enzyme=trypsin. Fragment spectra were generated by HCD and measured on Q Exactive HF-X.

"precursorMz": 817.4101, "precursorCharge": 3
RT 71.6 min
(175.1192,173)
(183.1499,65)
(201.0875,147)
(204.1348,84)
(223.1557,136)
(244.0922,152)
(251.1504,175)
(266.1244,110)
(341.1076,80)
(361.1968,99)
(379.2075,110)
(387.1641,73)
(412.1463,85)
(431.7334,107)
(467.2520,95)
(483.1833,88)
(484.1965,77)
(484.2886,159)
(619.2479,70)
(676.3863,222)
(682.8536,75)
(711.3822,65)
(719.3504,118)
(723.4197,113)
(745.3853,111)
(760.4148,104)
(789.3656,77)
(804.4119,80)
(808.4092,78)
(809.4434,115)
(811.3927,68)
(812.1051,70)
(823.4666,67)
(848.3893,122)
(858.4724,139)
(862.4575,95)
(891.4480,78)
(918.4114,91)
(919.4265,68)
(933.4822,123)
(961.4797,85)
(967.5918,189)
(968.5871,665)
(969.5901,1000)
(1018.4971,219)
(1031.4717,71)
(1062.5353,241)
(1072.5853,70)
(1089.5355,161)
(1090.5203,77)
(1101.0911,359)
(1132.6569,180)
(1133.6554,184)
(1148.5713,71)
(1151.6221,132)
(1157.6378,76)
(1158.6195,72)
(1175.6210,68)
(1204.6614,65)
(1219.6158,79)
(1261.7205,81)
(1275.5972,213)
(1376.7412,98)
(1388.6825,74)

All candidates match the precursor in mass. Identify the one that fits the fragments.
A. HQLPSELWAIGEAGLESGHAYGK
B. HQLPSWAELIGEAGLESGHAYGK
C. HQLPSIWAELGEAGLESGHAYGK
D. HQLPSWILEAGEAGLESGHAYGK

Answer: C
How many b and y ions match? 13 for A, 13 for B, 17 for C and 13 for D.

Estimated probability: 0.99
Ion assignments:
y(2) 204.1348
b(2) 266.1244
b(3)-H2O 361.1968
b(3) 379.2075
internal-WAE 387.1641
b(7) 2+ 431.7334
b(8) 2+ 467.2520
b(6) 676.3863
y(7) 719.3504
b(14) 2+ 745.3853
y(8) 848.3893
b(7) 862.4575
y(9) 961.4797
y(10) 1018.4971
b(9) 1062.5353
y(11) 1089.5355
y(22)-NH3 2+ 1148.5713
b(10) 1175.6210
y(13) 1275.5972
y(14) 1388.6825